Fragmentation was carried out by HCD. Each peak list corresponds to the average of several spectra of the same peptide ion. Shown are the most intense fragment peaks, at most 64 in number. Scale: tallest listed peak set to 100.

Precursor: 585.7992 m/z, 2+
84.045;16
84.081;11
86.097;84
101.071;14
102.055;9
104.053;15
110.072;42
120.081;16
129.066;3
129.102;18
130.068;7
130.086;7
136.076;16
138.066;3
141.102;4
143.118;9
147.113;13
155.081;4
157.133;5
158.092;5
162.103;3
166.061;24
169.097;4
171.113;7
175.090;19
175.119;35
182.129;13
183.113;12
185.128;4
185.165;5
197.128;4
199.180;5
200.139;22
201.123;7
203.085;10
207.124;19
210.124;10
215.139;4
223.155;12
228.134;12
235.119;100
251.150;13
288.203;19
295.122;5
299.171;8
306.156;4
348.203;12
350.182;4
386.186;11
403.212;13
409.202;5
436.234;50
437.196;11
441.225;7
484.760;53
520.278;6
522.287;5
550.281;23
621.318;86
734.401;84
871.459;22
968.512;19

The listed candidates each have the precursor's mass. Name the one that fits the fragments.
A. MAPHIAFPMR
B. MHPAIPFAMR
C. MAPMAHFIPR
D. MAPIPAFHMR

A
Count of matched b and y ions: 13 for A, 8 for B, 7 for C and 8 for D.

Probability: 0.99
Fragment matches:
235.119,int. PH
621.318,b6
734.401,y6
86.097,imm L/I
484.760,y8++
436.234,y7++
110.072,imm H
175.119,y1
550.281,b5
871.459,y7
207.124,int. PH-CO
175.090,a2
968.512,y8
120.081,imm F
104.053,imm M
403.212,y3
251.150,int. HI
348.203,int. PHI
223.155,int. HI-CO
437.196,b4
386.186,y3-NH3
203.085,b2
520.278,y9++
409.202,a4
522.287,a5
158.092,y1-NH3
157.133,int. IA-CO
306.156,y2
169.097,int. AP
141.102,int. AP-CO
185.128,int. IA